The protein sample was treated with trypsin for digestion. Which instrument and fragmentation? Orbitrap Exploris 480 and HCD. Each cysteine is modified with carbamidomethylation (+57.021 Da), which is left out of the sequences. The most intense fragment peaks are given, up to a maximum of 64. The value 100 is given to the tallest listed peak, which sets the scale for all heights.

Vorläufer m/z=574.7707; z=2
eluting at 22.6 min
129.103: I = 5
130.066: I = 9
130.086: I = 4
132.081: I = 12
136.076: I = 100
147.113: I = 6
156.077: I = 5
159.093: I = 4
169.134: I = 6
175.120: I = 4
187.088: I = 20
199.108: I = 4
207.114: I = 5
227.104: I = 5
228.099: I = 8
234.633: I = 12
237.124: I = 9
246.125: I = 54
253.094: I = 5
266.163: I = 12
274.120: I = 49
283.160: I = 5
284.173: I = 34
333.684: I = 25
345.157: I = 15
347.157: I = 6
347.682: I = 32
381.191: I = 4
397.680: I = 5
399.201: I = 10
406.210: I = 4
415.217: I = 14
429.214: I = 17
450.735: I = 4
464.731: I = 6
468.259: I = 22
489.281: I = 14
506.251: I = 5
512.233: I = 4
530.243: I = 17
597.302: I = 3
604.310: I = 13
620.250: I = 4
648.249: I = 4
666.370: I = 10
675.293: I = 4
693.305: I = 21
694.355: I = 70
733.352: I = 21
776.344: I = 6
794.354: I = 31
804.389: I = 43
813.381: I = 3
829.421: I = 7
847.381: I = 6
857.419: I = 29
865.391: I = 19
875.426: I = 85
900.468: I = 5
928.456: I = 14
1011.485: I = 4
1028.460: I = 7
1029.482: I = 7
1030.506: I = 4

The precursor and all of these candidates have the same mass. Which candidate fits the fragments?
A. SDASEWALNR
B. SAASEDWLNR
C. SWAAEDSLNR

C; SWAAEDSLNR. Looking at matched b and y ions, we get 2 for A, 1 for B and 8 for C.

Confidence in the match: 0.99
Peak identities: 175.120 is y1, 489.281 is y4, 604.310 is y5, 733.352 is y6, 804.389 is y7, 875.426 is y8, 274.120 is b2, 345.157 is b3, 857.419 is y8-H2O, 429.214 is y8-H2O^2, 246.125 is a2, 159.093 is W immonium